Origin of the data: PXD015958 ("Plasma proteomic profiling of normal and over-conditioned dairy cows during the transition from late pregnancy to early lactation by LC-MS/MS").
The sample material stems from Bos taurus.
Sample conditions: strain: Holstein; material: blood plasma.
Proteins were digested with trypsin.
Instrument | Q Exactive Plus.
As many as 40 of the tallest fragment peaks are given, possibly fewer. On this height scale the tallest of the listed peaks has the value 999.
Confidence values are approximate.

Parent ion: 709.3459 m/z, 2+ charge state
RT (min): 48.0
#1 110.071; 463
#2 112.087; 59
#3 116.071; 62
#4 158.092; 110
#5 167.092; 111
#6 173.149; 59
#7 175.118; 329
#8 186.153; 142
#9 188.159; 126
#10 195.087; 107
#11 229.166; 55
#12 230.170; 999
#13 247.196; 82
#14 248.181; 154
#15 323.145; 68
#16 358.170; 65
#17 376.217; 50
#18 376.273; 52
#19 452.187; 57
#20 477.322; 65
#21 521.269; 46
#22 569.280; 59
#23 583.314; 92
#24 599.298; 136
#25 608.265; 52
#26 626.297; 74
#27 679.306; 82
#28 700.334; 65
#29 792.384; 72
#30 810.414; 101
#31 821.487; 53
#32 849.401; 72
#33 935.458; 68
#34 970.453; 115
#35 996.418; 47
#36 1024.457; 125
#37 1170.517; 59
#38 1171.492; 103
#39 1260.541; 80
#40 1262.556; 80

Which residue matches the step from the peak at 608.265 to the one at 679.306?
The difference is 71.041, which corresponds to alanine (A), residue mass 71.037.

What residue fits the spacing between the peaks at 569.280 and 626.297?
With a residue mass of 57.021, glycine (G) matches the gap of 57.017.

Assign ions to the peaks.
175.118: y1 +R; 569.280: y4 +HQE; 626.297: y5 +G; 810.414: y7 +AI; 970.453: y8 +C[+57.0215]; 608.265: b2 +[+229.1629]-W[+31.9898]C[+57.0215]; 679.306: b3 +A; 792.384: b4 +I; 849.401: b5 +G; 158.092: y1-NH3; 700.334: parent-H2O²⁺; 323.145: internal-GHQ; 452.187: internal-GHQE; 110.071: imm H; 112.087: imm R-NH3; 230.170: whole tag

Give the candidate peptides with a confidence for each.
1. [+229.1629]-W[+31.9898]C[+57.0215]AIGHQER (probable, 90%)